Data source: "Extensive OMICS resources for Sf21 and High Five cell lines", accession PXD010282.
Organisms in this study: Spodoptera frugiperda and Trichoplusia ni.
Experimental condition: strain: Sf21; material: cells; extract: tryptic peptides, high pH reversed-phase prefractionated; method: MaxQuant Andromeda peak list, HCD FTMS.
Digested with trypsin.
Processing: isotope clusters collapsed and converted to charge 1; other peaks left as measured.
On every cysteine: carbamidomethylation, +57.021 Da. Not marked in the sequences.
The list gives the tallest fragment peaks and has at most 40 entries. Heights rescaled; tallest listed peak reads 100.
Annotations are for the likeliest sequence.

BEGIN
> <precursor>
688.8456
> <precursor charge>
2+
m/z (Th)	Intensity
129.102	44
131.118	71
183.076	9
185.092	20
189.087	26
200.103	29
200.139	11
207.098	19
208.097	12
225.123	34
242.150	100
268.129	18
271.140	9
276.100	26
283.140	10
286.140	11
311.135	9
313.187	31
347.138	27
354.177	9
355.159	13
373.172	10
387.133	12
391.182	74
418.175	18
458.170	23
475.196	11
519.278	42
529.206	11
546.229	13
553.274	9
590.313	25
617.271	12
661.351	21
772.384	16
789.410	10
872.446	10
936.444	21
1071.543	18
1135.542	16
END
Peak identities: b2 (242.150), y4 (391.182), y5 (519.278), b2-NH3 (225.123), b3 (313.187), internal QA (200.103), internal AQM(ox) (347.138), y2-H2O (189.087), internal QM(ox) (276.100), y6 (590.313), y7 (661.351), y9 (936.444), internal PS (185.092), y2 (207.098), internal PST-H2O (268.129), y11-CH4SO (1071.543), internal M(ox)QAA (418.175), y11 (1135.542), y8-NH3 (772.384), internal PST (286.140), internal QAQM(ox) (475.196), internal AK (200.139), y4-H2O (373.172), y8 (789.410), y9-CH4SO (872.446), internal QAA (271.140)
Candidate sequences: {"LQAQM(ox)QAAKPSTS": "near certain"}
Calculated mass: 1375.6766 Da
Matched intensity: 72%
Bond coverage: 9 of 12
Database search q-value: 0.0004
From protein: Prefoldin subunit 5 (LOC118269996, A0A2H1W8K1)
Location: 149-161
Taxon: Spodoptera frugiperda
Measured neutral mass: 1375.677 Da
Order not shown by the fragments: L1-Q2, P10-S11, T12-S13